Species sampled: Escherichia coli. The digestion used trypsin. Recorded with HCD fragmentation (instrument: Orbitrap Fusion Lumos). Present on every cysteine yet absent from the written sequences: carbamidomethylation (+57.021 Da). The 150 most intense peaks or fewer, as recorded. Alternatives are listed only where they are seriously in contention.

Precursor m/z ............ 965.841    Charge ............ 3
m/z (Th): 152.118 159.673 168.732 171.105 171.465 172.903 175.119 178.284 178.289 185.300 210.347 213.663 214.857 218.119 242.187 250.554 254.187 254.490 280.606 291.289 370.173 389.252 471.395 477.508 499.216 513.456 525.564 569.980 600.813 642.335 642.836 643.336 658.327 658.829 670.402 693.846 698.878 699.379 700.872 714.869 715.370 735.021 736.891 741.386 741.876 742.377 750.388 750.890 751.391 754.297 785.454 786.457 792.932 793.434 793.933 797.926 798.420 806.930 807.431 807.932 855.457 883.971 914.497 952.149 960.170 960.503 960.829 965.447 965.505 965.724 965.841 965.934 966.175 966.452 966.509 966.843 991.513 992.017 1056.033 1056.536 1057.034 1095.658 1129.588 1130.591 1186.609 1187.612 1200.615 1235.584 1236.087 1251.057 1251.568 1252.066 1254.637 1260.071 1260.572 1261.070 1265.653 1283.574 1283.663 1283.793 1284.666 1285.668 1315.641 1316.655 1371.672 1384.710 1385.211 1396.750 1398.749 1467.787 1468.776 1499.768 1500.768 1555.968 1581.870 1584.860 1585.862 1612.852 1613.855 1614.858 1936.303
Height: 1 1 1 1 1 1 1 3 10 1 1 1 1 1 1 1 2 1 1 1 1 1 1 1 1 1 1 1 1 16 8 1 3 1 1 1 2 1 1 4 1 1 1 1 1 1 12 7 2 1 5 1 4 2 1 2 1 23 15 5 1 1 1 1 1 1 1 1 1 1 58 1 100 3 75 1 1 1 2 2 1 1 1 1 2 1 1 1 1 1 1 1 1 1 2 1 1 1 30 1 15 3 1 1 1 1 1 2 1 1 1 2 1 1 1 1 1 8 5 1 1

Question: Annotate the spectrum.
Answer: 175.119 y(1), 389.252 y(3), 785.454 y(7), 914.497 y(8), 1186.609 y(11), 1283.663 y(12), 642.335 y(12) 2+, 1396.750 y(13), 698.878 y(13) 2+, 1467.787 y(14), 242.187 b(2), 670.402 b(6), 1129.588 b(10), 1200.615 b(11), 600.813 b(11) 2+, 1315.641 b(12), 658.327 b(12) 2+, 714.869 b(13) 2+, 1499.768 b(14), 750.388 b(14) 2+, 1612.852 b(15), 806.930 b(15) 2+, 855.457 b(16) 2+, 883.971 b(17) 2+, 991.513 b(19) 2+, 1056.033 b(20) 2+, 1265.653 y(12)-H2O, 741.386 b(14)-H2O 2+, 741.876 b(14)-NH3 2+, 797.926 b(15)-H2O 2+, 1584.860 a(15), 960.170 prec-NH3 3+, 965.841 prec 3+, 370.173 internal-PGSQ, 499.216 internal-PGSQE, 642.836 y(12) 2+ iso1, 643.336 y(12) 2+ iso2, 658.829 b(12) 2+ iso1, 699.379 y(13) 2+ iso1, 715.370 b(13) 2+ iso1, 742.377 b(14)-NH3 2+ iso1, 750.890 b(14) 2+ iso1, 751.391 b(14) 2+ iso2, 786.457 y(7) iso1, 807.431 b(15) 2+ iso1, 807.932 b(15) 2+ iso2, 960.503 prec-NH3 3+ iso1, 960.829 prec-NH3 3+ iso2, 966.175 prec 3+ iso1, 966.509 prec 3+ iso2, 966.843 prec 3+ iso3, 992.017 b(19) 2+ iso1, 1056.536 b(20) 2+ iso1, 1057.034 b(20) 2+ iso2, 1130.591 b(10) iso1, 1187.612 y(11) iso1, 1284.666 y(12) iso1, 1285.668 y(12) iso2, 1316.655 b(12) iso1, 1500.768 b(14) iso1, 1585.862 a(15) iso1, 1613.855 b(15) iso1, 1614.858 b(15) iso2

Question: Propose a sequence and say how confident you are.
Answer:
#1 KLGNTRPCTTADLALPGSQEPAEVTLR, probability 99%

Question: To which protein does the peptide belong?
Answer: Anaerobic glycerol-3-phosphate dehydrogenase subunit A (glpA, P0A9C1), residues 372 to 398.